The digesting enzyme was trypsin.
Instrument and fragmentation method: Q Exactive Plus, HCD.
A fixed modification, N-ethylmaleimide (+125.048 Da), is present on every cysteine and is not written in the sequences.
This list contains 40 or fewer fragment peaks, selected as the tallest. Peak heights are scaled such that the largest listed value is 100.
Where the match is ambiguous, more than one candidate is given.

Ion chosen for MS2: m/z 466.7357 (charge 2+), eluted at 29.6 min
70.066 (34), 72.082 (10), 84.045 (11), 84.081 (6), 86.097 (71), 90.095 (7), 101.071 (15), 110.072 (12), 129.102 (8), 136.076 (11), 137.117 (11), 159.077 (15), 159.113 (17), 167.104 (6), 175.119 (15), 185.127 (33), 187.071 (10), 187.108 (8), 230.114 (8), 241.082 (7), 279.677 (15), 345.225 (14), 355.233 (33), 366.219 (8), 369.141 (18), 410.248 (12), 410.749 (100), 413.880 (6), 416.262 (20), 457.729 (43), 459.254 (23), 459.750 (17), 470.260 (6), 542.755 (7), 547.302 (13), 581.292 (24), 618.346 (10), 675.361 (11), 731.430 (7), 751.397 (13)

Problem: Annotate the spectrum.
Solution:
m/z 175.119: y1 +R
m/z 345.225: y3 +GL
m/z 416.262: y4 +A
m/z 547.302: y5 +M
m/z 675.361: y6 +Q
m/z 241.082: b2-NH3
m/z 369.141: b3-NH3
m/z 101.071: a1
m/z 230.114: a2
m/z 457.729: p-H2O++
m/z 84.045: imm. E-H2O
m/z 86.097: imm. L/I

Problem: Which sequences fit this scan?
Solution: {"QEQMAGLR": "99%"}